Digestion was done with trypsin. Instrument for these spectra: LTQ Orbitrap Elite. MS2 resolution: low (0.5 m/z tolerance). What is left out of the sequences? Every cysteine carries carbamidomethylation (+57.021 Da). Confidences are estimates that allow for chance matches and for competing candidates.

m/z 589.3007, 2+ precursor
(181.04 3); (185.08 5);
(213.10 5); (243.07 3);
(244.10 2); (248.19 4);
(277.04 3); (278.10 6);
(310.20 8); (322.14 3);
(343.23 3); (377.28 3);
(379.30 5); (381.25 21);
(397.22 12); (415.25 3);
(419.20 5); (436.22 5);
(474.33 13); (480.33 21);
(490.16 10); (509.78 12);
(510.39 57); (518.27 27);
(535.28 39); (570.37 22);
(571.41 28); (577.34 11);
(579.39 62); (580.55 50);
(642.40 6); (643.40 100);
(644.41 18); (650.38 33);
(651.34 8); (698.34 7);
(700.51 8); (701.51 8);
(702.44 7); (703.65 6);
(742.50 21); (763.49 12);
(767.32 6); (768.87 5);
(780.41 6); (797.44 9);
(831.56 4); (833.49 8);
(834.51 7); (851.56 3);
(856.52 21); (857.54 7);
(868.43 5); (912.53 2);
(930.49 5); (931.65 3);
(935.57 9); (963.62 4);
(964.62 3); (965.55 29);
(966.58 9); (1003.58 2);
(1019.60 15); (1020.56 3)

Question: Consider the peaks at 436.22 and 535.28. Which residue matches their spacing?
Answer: The residue mass of valine (V) is 99.07, which matches the gap of 99.06.

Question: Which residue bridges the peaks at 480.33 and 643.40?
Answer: The distance between the peaks is 163.07, which fits the residue mass of tyrosine (Y), 163.06.

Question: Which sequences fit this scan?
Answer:
* SAYNVYVAER[Label:13C(6)] [firm]

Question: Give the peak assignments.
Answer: y2 (310.20); y3 (381.25); y4 (480.33); y5 (643.40); y6 (742.50); y7 (856.52); y8 (1019.60); y8²⁺ (510.39); b4 (436.22); b5 (535.28); b6 (698.34); b7 (797.44); b8 (868.43); b4-NH3 (419.20); b5-NH3 (518.27); b7-NH3 (780.41); y5 M+1 (644.41); y7 M+1 (857.54); y8 M+1 (1020.56)

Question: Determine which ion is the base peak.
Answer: The ion at m/z 643.40 is y5, corresponding to the last 5 residues (YVAER), charge 1+.

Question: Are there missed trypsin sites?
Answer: No, none.